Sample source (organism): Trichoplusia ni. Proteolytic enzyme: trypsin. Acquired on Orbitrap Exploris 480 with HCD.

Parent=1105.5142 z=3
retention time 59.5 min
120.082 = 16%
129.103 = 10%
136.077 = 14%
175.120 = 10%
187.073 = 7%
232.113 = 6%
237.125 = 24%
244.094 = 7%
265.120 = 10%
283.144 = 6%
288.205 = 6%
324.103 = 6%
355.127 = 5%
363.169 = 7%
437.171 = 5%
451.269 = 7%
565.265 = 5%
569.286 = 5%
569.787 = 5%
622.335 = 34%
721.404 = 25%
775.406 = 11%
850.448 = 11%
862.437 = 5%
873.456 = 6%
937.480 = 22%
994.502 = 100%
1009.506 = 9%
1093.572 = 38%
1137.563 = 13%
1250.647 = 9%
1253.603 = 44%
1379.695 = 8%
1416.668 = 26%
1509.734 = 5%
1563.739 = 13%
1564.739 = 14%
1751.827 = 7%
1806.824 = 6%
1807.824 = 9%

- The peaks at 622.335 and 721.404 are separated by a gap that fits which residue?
  The spacing of 99.069 matches valine (V), whose residue mass is 99.068.

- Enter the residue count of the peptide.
  Number of residues: 29.

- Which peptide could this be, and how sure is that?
  - TYGDKPISFQIEEGGEFYC(cam)VGSEVGNYLR 99%

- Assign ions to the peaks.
  120.082 F immonium; 136.077 Y immonium; 175.120 y1; 187.073 EG internal; 237.125 a2; 244.094 EGG internal; 265.120 b2; 288.205 y2; 324.103 YC(cam) internal; 363.169 SFQ internal; 437.171 b4; 451.269 y3; 565.265 b5; 569.286 b10^2; 569.787 b10^2 iso1; 622.335 y5; 721.404 y6; 775.406 b7; 850.448 y7; 862.437 b8; 937.480 y8; 994.502 y9; 1009.506 b9; 1093.572 y10; 1137.563 b10; 1250.647 b11; 1253.603 y11; 1379.695 b12; 1416.668 y12; 1563.739 y13; 1564.739 y13 iso1; 1751.827 b16; 1806.824 y16; 1807.824 y16 iso1

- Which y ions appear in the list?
  y1, y2, y3, y5, y6, y7, y8, y9, y10, y11, y12, y13 and y16.

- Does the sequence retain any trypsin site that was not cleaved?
  Zero missed sites.

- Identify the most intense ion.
  It is y9 at m/z 994.502: the last 9 residues (GSEVGNYLR), charge 1+.